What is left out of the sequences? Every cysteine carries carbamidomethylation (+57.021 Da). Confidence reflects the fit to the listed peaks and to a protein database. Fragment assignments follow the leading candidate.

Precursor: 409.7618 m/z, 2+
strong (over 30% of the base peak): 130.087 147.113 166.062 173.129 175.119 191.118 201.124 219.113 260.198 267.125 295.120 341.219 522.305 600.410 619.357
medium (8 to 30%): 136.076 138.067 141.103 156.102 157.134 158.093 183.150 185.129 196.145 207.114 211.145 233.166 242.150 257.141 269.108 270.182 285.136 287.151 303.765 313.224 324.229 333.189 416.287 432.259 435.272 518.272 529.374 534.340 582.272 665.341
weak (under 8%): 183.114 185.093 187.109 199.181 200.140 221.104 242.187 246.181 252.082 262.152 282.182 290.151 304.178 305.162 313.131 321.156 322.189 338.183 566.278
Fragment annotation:
147.113	y1
260.198	y2
416.287	y4
529.374	y5
600.410	y6
219.113	b2
290.151	b3
130.087	y1-NH3
242.187	y2-H2O
191.118	a2
262.152	a3
242.150	internal ALG
270.182	internal LGV
341.219	internal ALGV
Likeliest peptide: AFALGVIK
Estimated confidence: very strong, 99%
Lower-ranked matches: nothing close
Chemical formula: C40H67N9O9
Theoretical neutral mass: 817.5062 Da
Mass error: +3.5 ppm
Explained intensity: 31%
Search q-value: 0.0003
Protein match: inorganic diphosphatase (PPA2, A0A3Q2I8U5)
Protein positions: 244-251

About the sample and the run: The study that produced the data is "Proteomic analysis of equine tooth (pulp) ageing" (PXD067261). Taxonomy: Equus caballus. Sample details: material: dental pulp of cheek tooth; extract: guanidine hydrochloride extract. Proteolytic enzyme: trypsin. The instrument used was Q Exactive HF.